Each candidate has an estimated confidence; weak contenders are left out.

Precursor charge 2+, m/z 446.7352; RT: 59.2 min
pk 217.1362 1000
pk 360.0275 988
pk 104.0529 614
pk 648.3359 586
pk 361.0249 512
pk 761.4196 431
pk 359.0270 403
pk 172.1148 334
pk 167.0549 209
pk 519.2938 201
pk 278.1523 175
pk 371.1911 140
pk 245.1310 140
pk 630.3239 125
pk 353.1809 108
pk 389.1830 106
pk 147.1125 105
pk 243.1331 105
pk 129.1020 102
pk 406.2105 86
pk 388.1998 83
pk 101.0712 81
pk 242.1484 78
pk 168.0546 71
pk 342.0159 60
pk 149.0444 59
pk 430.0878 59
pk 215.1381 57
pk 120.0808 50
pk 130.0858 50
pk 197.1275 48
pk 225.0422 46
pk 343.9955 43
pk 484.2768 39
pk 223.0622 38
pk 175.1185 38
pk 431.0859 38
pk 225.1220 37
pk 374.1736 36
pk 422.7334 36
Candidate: MLELQMK
Certainty: 99%
Share of listed intensity explained: 60%
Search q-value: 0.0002
Source protein: FAD-binding PCMH-type domain-containing protein (Mp_1g28790, A0AAF6AVC5)
Taxon: Marchantia polymorpha
Fragment assignments: imm. Q 101.0712, imm. M 104.0529, y1-H2O 129.1020, y1-NH3 130.0858, y1 147.1125, internal LE-CO 215.1381, a2 217.1362, internal LE-H2O 225.1220, internal LQ 242.1484, internal LE 243.1331, b2 245.1310, y2 278.1523, internal ELQ-H2O 353.1809, internal ELQ 371.1911, b3 374.1736, y3-H2O 388.1998, y3-NH3 389.1830, y3 406.2105, internal LELQ 484.2768, y4 519.2938, y5-H2O 630.3239, y5 648.3359, y6 761.4196

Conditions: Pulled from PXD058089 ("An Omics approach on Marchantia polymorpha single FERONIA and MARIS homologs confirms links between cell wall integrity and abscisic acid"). Derived from Marchantia polymorpha. Experimental condition: run type: fraction series; material: thallus with rhizoids; pooled conditions: Tak-1, Tak-2, Mpfer-1, Mpmri-1; extract: strong cation exchange fractionation; fraction: SCX fraction 6. Protease for the digest: trypsin. The fragmentation method was HCD, and the measurements were made on Q Exactive Plus.